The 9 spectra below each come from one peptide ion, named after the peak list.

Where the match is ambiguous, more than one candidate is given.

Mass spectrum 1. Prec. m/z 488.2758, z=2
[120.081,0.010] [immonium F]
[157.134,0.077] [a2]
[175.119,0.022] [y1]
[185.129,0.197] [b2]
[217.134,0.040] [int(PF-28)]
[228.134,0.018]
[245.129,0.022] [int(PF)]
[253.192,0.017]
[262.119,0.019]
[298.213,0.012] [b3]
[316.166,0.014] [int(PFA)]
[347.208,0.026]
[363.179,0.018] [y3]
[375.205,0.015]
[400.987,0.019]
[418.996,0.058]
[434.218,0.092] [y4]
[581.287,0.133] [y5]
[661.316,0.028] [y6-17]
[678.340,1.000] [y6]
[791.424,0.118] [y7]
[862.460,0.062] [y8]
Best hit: LALPFAGMR
Assignment confidence: 0.99
Modified residues: none; Residues whose order the peaks leave open: G7-M8

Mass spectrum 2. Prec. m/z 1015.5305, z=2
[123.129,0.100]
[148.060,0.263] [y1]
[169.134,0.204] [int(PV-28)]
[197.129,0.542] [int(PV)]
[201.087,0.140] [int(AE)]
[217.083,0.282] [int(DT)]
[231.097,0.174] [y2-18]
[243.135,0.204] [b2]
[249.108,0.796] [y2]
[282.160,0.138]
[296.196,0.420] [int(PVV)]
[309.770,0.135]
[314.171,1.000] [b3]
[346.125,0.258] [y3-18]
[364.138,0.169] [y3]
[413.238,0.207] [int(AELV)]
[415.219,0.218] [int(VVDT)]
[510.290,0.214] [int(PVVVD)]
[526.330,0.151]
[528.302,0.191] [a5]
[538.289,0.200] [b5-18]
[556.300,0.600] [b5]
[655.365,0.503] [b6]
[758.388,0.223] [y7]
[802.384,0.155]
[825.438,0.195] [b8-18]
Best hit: ELAELVSTLQSTPVVVDTE
Assignment confidence: 0.90
Modified residues: none; Residues whose order the peaks leave open: E1-L2, E4-L5, S7-T12, P13-V16

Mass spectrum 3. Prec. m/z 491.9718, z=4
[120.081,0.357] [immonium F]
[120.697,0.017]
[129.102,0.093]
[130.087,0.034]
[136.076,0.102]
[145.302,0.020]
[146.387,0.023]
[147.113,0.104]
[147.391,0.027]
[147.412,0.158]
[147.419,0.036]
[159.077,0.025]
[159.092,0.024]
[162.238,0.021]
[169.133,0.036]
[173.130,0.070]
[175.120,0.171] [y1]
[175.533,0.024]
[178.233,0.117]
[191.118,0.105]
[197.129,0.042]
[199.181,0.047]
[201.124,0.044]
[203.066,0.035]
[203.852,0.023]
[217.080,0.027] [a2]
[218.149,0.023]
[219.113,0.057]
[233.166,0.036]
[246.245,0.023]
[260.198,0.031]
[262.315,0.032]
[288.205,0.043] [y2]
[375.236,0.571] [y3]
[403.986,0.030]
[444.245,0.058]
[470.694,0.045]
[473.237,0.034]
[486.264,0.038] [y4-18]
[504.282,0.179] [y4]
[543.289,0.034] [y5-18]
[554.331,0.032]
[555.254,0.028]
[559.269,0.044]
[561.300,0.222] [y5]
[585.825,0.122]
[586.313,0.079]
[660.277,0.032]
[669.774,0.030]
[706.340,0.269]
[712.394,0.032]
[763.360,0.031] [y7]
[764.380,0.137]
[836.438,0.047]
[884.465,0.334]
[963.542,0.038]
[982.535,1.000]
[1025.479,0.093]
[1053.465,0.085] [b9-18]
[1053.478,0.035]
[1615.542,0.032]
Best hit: EDGEKHDLFMDSGESIR
Assignment confidence: 0.90
Modified residues: none; Residues whose order the peaks leave open: E1-M10, D11-S12

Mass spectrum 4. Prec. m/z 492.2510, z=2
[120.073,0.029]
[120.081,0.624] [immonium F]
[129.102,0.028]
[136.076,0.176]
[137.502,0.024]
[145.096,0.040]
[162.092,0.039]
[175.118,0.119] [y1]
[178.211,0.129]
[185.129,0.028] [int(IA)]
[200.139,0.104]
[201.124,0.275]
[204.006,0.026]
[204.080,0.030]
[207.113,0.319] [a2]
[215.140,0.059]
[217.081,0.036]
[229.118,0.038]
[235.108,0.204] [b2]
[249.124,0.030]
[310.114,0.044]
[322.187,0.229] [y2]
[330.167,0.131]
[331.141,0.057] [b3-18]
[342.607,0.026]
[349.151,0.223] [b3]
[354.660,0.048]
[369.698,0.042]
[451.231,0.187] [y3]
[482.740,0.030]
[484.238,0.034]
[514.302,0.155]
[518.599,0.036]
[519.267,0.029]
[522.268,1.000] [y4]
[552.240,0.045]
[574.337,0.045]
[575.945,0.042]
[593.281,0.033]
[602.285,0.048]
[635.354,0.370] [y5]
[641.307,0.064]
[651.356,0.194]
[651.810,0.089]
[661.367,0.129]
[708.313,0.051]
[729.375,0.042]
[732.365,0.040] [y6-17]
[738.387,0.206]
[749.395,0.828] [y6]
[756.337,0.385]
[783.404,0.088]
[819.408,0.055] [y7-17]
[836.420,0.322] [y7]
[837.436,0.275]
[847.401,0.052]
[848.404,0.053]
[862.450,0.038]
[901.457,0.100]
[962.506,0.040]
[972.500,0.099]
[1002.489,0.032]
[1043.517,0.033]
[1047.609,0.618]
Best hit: FSNIAEFR
Assignment confidence: 0.99
Modified residues: none; Residues whose order the peaks leave open: none

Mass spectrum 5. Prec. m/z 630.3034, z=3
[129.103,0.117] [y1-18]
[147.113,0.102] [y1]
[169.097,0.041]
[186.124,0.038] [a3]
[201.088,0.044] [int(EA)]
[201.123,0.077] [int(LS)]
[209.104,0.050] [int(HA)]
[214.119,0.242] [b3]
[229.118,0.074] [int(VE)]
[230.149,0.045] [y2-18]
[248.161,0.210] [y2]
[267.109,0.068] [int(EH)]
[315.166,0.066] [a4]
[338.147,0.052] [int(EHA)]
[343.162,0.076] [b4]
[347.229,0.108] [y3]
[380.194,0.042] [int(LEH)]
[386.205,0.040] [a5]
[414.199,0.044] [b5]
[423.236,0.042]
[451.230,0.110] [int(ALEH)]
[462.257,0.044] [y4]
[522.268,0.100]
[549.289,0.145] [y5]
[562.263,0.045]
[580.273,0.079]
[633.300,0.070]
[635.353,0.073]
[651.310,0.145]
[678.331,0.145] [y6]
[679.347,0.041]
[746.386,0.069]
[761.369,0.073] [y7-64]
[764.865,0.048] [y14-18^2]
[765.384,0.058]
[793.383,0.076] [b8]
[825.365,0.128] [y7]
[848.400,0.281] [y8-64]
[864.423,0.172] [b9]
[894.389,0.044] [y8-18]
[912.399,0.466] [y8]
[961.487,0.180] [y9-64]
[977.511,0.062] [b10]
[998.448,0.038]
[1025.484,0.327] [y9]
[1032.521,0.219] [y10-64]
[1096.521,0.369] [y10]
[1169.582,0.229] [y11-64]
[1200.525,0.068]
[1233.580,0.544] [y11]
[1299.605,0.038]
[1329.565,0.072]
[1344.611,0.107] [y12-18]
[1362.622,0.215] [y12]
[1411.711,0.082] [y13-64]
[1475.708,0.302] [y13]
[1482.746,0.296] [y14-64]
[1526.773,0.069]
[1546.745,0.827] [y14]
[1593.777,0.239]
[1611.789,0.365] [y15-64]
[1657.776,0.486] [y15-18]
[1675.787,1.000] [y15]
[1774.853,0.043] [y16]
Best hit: GGVEALEHALSM(+15.99)ESDVTK
Assignment confidence: 0.99
Modified residues: oxidation on M12; Residues whose order the peaks leave open: none

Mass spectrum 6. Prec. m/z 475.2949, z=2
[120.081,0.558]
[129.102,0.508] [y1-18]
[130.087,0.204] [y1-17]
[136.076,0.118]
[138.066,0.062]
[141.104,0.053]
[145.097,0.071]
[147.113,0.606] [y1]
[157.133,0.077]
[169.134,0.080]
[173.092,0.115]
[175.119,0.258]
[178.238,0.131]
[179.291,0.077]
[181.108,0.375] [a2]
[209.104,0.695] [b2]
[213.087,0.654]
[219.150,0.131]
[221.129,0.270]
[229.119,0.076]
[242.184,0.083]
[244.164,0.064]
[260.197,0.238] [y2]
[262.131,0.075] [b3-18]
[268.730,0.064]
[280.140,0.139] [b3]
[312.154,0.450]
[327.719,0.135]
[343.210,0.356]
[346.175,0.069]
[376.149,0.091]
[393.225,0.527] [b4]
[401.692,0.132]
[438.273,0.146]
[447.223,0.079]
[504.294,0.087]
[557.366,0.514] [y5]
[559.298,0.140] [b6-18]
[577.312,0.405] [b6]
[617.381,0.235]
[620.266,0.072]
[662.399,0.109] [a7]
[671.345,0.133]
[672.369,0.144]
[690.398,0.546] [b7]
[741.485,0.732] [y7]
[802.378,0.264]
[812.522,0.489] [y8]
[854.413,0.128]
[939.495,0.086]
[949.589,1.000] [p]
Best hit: HAALPSLLK
Assignment confidence: 0.99
Modified residues: none; Residues whose order the peaks leave open: P5-S6

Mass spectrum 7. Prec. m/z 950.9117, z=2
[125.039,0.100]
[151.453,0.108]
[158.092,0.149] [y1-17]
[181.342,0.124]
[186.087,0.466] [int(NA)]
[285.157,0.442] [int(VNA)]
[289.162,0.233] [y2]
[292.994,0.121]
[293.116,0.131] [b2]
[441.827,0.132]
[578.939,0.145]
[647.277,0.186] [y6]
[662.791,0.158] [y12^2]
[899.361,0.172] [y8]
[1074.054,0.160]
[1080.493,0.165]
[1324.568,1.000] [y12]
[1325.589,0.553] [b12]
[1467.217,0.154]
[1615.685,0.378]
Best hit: EYVNAPAAWHDAGDDNR
Assignment confidence: 0.90
Modified residues: none; Residues whose order the peaks leave open: E1-Y2, V3-A5, P6-W9, H10-D11, G13-D15, N16-R17

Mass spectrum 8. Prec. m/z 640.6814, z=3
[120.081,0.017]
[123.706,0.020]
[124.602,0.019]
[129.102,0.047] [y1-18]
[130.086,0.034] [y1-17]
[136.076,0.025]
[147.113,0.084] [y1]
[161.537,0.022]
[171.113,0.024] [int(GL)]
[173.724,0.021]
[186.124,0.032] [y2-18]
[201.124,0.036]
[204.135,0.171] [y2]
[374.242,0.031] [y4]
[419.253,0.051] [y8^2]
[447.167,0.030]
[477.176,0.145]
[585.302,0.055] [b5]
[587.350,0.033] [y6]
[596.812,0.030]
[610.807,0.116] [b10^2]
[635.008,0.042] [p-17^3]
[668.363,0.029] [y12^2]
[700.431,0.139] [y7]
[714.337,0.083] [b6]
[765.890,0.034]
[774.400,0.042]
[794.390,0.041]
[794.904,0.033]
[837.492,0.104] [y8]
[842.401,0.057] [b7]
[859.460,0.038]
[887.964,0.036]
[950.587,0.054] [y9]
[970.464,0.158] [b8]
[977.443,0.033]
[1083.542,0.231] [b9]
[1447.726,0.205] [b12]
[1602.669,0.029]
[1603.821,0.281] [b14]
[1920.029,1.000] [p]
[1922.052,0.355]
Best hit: RADLEEQQLHLNVGLGK
Assignment confidence: 0.99
Modified residues: none; Residues whose order the peaks leave open: R1-E5

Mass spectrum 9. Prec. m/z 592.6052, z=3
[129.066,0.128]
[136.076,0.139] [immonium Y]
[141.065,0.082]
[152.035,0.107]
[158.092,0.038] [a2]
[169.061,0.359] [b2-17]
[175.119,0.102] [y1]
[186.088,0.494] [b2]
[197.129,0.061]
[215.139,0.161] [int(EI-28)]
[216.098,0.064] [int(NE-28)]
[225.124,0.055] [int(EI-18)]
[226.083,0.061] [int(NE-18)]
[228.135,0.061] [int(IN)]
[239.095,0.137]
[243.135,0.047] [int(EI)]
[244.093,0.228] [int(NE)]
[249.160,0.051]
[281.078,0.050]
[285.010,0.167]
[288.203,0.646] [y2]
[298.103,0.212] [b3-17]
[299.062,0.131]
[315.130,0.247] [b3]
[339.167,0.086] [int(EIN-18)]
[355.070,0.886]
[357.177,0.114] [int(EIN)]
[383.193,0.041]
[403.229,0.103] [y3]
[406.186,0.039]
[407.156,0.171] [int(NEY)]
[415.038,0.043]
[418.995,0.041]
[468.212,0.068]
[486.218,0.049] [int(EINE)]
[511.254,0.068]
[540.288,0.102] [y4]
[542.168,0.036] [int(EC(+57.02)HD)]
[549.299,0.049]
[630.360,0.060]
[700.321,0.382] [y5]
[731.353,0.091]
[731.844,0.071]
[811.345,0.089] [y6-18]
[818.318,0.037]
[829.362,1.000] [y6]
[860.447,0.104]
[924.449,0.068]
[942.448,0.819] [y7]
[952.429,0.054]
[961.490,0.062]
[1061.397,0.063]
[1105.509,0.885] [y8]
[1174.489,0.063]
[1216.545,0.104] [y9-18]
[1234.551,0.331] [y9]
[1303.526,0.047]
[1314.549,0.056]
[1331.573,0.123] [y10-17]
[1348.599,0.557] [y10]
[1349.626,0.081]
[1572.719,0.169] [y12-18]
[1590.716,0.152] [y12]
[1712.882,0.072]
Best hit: GQEINEYIEC(+57.02)HDIR
Assignment confidence: 0.99
Modified residues: carbamidomethylation on C10; Residues whose order the peaks leave open: G1-Q2

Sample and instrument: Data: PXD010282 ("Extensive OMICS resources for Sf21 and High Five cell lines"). Species listed for the study: Spodoptera frugiperda and Trichoplusia ni. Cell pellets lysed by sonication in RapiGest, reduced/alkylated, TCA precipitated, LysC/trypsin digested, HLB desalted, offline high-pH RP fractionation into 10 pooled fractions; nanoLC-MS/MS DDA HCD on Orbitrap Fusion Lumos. enzyme=trypsin. Processing: isotope clusters collapsed and converted to charge 1; other peaks left as measured.